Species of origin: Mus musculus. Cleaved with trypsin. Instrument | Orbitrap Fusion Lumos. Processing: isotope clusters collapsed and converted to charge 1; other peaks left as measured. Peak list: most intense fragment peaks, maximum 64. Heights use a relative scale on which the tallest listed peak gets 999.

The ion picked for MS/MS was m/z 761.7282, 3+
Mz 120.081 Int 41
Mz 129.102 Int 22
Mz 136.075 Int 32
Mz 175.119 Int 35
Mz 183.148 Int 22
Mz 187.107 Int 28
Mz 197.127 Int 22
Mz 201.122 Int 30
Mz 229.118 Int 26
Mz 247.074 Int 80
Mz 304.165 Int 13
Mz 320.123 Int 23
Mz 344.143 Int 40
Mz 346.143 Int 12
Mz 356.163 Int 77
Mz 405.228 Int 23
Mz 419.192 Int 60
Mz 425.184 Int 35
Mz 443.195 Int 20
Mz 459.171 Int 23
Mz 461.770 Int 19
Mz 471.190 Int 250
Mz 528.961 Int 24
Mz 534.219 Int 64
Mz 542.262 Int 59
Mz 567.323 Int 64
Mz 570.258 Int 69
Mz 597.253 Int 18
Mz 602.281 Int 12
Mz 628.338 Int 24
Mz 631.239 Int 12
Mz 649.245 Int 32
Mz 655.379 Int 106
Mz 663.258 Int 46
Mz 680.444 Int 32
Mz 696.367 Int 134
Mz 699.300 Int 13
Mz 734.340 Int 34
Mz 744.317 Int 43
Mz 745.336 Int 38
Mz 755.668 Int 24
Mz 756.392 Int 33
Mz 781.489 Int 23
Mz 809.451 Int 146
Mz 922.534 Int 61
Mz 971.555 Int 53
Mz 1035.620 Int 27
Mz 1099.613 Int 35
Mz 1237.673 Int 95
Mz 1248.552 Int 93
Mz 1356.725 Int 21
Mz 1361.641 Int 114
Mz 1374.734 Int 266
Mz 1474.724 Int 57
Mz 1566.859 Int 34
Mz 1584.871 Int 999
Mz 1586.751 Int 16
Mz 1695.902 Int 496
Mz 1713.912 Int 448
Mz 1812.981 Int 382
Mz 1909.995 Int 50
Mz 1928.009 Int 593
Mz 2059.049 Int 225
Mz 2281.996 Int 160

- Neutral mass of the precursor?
  2282.163 Da. Working: subtract the proton mass 1.00728 from the m/z, then multiply by 3.

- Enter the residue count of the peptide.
  A total of 19 residues.

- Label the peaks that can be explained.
  175.119 -> y(1) +R; 567.323 -> y(4) +TYK; 696.367 -> y(5) +E; 809.451 -> y(6) +L; 405.228 -> y(6)++; 922.534 -> y(7) +L; 461.770 -> y(7)++; 1035.620 -> y(8) +I; 1237.673 -> y(10) +SD; 1374.734 -> y(11) +H; 1584.871 -> y(13) +PI; 1713.912 -> y(14) +E; 1812.981 -> y(15) +V; 1928.009 -> y(16) +D; 2059.049 -> y(17) +M; 356.163 -> b(3) +[-17.0265]-QLM; 471.190 -> b(4) +D; 570.258 -> b(5) +V; 699.300 -> b(6) +E; 1248.552 -> b(11); 1361.641 -> b(12) +I; 1474.724 -> b(13) +L; 1356.725 -> y(11)-H2O; 1566.859 -> y(13)-H2O; 1695.902 -> y(14)-H2O; 1909.995 -> y(16)-H2O; 197.127 -> a(2); 443.195 -> a(4); 542.262 -> a(5); 201.122 -> internal-VE-CO; 229.118 -> internal-VE; 247.074 -> internal-MD; 344.143 -> internal-DVE; 346.143 -> internal-MDV; 136.075 -> imm(Y)

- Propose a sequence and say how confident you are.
  * [-17.0265]-QLMDVEPIHSDILLETYKR | 99%